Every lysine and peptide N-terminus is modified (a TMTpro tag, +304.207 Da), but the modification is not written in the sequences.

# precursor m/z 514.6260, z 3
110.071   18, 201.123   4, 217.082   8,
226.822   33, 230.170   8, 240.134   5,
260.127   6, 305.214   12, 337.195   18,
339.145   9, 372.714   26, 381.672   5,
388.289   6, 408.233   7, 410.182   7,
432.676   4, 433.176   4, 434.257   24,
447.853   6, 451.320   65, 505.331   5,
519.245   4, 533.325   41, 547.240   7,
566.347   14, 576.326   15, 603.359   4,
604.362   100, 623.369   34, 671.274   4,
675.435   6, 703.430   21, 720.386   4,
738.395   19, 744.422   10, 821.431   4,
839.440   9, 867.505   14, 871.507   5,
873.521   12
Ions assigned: 451.320 (y1 +K), 566.347 (y2 +D), 623.369 (y3 +G), 738.395 (y4 +D), 839.440 (y5 +T), 434.257 (b1 +E), 533.325 (b2 +V), 604.362 (b3 +A), 703.430 (b4 +V), 720.386 (y4-H2O), 821.431 (y5-H2O), 505.331 (a2), 675.435 (a4), 201.123 (int(VT)), 217.082 (int(TD)), 305.214 (whole tag)
Suggested sequence: EVAVTDGDK, 0.99
Mods: only the fixed ones | Molecular formula: C54[13C]14H114N12[15N]4O23 | Explained intensity: 61% | Bond coverage: 8 of 8 | Precursor neutral mass: 1540.856 Da | Order not shown by the fragments: none

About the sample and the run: Proteolysis was carried out with trypsin. The mass spectrometer was Orbitrap Fusion Lumos.